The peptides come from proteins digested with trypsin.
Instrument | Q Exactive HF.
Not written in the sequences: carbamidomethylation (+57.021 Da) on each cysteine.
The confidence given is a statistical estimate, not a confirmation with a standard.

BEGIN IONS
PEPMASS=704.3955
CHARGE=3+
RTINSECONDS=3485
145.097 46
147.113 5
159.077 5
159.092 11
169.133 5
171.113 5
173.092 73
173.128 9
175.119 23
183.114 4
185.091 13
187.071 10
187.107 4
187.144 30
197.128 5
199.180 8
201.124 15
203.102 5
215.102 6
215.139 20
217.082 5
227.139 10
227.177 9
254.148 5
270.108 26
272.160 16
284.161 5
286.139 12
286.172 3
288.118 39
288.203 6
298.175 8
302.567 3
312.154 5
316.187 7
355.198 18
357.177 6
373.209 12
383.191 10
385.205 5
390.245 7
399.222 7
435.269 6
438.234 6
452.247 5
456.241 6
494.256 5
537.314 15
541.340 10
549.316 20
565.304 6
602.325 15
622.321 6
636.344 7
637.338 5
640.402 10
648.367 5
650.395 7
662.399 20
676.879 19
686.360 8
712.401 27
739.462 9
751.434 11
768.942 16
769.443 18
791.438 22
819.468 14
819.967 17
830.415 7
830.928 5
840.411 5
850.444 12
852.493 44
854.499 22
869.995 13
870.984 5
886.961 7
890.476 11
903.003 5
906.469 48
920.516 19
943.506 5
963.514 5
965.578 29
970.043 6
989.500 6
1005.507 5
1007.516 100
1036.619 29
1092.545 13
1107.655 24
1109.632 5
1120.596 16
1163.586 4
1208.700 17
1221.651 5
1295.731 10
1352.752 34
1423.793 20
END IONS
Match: TAVTTTLAGSTAALTTLFSKR - 0.99
Molecular formula: C92H159N25O31; Calculated monoisotopic mass: 2110.1634 Da; Residues whose order the peaks leave open: T1-A2, S19-K20
Peaks accounted for:
145.10 → a2
171.11 → internal AV
173.09 → b2
173.13 → internal VT-CO
175.12 → y1
183.11 → internal VT-H2O
185.09 → internal TT-H2O
187.14 → internal TL-CO
197.13 → internal TL-H2O
201.12 → internal VT
203.10 → internal TT
215.14 → internal TL
254.15 → b3-H2O
272.16 → b3
298.18 → internal TTL-H2O
316.19 → internal TTL
355.20 → b4-H2O
373.21 → b4
390.25 → y3
456.24 → b5-H2O
537.31 → y4
648.37 → y12^2
650.40 → y5
676.88 → y13^2
712.40 → y14^2
768.94 → y15^2
769.44 → y15^2 isotope
819.47 → y16^2
819.97 → y16^2 isotope
852.49 → y7
870.00 → y17^2
920.52 → y18^2
965.58 → y8
970.04 → y19^2
1036.62 → y9
1107.66 → y10
1208.70 → y11
1295.73 → y12
1352.75 → y13
1423.79 → y14